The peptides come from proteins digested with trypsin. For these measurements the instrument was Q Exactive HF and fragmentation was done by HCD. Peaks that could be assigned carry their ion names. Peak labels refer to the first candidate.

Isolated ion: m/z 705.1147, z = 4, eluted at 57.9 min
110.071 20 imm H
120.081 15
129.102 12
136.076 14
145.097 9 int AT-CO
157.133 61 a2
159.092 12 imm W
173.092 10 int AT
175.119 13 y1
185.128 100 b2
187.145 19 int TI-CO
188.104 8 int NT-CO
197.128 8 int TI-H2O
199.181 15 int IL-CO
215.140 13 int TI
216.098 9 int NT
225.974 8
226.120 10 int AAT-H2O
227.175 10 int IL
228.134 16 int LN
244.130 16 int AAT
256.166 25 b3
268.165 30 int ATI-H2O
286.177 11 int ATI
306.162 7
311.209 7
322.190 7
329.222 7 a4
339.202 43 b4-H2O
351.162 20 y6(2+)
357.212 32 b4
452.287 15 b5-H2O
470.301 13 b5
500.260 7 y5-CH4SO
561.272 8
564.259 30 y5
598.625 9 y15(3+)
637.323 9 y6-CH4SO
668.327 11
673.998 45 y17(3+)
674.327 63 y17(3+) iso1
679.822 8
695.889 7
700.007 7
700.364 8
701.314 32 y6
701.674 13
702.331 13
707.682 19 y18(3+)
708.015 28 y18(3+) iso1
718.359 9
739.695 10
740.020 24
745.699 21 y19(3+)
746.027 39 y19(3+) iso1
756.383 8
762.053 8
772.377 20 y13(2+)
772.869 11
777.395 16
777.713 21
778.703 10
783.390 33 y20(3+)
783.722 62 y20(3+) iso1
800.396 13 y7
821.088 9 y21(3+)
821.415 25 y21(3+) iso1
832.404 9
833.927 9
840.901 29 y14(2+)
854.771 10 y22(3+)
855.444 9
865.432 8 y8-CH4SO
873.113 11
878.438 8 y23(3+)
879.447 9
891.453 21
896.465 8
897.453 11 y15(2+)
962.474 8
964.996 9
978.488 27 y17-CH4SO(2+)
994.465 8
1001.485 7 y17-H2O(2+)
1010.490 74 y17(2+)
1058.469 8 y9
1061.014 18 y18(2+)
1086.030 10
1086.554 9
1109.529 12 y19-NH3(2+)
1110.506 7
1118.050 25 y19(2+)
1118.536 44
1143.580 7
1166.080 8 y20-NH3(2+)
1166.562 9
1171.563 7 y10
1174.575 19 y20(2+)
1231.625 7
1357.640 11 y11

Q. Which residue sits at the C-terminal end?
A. Residue: arginine (R).

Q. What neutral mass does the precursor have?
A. 2816.430 Da, the result of (m/z minus 1.00728) times 4.

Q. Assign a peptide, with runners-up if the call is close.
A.
- IAATILNTPELHSVWLEEVHGM(+15.99)ANR - 0.99

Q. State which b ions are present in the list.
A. b2, b3, b4 and b5.

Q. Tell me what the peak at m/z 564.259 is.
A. Ion: y5. m/z: 564.259. Corresponds to the last 5 residues (GMANR), charge 1+.

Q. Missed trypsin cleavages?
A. Zero missed sites.

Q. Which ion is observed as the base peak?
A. The m/z 185.128 peak is b2, meaning the first 2 residues (IA), charge 1+.